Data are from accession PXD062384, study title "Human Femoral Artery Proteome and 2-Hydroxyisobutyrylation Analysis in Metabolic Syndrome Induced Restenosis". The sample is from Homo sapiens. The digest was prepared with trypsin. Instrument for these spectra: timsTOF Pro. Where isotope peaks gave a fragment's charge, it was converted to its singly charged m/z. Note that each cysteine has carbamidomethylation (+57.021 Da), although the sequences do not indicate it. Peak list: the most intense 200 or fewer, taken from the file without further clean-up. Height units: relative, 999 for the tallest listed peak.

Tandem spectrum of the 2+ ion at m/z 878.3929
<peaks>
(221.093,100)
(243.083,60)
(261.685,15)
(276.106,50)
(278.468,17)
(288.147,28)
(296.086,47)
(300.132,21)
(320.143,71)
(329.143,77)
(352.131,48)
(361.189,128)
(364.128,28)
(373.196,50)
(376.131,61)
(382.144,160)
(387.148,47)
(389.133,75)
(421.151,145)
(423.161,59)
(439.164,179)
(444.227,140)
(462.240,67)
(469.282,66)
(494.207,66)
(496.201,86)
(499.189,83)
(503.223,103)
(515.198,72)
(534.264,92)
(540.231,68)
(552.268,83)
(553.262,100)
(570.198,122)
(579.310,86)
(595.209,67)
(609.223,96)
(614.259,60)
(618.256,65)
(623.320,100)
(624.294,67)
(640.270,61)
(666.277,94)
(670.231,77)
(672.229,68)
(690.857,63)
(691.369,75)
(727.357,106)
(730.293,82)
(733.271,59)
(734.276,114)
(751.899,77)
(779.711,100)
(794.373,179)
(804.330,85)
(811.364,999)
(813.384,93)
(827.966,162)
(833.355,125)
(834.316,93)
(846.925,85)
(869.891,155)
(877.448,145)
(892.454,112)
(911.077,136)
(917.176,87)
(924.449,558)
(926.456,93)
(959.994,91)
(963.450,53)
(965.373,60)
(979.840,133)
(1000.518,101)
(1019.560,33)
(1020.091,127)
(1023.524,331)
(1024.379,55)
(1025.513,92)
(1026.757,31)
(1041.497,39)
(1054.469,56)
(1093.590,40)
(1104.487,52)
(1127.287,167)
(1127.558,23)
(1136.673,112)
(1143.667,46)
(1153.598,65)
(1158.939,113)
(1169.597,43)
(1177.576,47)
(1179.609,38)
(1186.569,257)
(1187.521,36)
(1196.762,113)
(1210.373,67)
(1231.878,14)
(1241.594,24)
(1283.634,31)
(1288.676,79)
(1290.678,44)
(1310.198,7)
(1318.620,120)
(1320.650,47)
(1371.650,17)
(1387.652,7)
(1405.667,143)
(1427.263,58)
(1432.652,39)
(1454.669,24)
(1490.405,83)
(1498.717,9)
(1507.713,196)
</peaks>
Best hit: YGMSMYVLGMAEEFK - 0.99
Modified residues: none | Formula: C79H118N16O23S3 | Calculated mass: 1754.7718 Da | Bond coverage: 8 of 14 | From protein: Hydroxysteroid dehydrogenase-like protein 2 (HSDL2, Q6YN16) | Protein's organism: Homo sapiens | Order not fixed by the main ion series: Y1-G2, G9-A11, E12-K15
Ions assigned:
- b2, 221.093
- b3, 352.131
- SMY internal, 382.144
- b4-18, 421.151
- b4, 439.164
- y4-18, 534.264
- y4, 552.268
- b5, 570.198
- b6, 733.271
- y7, 811.364
- prec-17^2, 869.891
- y8, 924.449
- y9, 1023.524
- y10, 1186.569
- y12-17, 1387.652